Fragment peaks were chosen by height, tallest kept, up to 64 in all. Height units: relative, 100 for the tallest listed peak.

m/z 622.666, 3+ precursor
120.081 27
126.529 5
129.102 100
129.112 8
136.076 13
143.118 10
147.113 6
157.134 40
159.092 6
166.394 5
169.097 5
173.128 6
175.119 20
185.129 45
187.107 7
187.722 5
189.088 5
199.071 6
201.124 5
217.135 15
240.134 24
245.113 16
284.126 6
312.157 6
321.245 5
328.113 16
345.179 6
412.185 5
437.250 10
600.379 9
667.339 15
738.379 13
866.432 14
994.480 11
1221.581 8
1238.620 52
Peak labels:
175.12 y1
437.25 y3
667.34 y5
738.38 y6
866.43 y7
994.48 y8
1238.62 y10
185.13 b2
1221.58 y10-NH3
157.13 a2
169.10 int(VS-H2O)
187.11 int(VS)
345.18 int(SEK)
120.08 Imm-F
129.11 Imm-R
136.08 Imm-Y
Possible sequences:
1. LAVSEKPFQQATEYVR (0.99)
PTMs: none
Formula: C84H132N22O26
Monoisotopic mass: 1864.9683 Da
Share of listed intensity explained: 53%
Termini: one end was not made by the enzyme

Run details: Sample details: material: conidial surface peptides (trypsin shaving); medium: potato dextrose agar. Proteolysis: trypsin. Which instrument? Q Exactive HF.